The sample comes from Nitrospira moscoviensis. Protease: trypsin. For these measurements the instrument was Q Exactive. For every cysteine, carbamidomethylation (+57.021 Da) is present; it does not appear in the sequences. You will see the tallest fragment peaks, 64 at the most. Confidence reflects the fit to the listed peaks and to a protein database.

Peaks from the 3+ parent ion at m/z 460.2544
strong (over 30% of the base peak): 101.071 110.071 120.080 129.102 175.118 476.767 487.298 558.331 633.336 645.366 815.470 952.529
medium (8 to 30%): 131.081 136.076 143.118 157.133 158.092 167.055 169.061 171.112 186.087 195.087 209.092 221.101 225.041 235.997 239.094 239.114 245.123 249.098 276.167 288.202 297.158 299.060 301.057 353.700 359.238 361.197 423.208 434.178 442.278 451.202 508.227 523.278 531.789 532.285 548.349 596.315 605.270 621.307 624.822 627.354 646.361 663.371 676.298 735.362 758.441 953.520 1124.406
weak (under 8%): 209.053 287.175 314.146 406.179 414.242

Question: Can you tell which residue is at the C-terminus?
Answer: The residue is arginine (R).

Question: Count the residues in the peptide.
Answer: It contains 13 residues.

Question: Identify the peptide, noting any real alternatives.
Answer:
  LGQQHGLSAQALR [99%]

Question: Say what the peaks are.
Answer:
immonium Q	101.071
immonium H	110.071
a2	143.118
y1-17	158.092
b2	171.112
y1	175.118
int(GQ)	186.087
int(HG)	195.087
y2	288.202
int(GQQ)	314.146
y3	359.238
int(GQQH)	451.202
y9^2+	476.767
y4	487.298
y10-18^2+	531.789
y10-17^2+	532.285
y5	558.331
y11-17^2+	596.315
b6	621.307
y12-17^2+	624.822
y6-18	627.354
y12^2+	633.336
y6	645.366
y8	815.470
y9	952.529

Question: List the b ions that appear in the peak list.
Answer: b2 and b6.

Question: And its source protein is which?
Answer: Phytanoyl-CoA dioxygenase (NITMOv2_1349, A0A0K2GB10), residues 160 to 172.

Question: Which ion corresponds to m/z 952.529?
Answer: m/z: 952.529 | Ion: y9 | Description: the last 9 residues (HGLSAQALR), charge 1+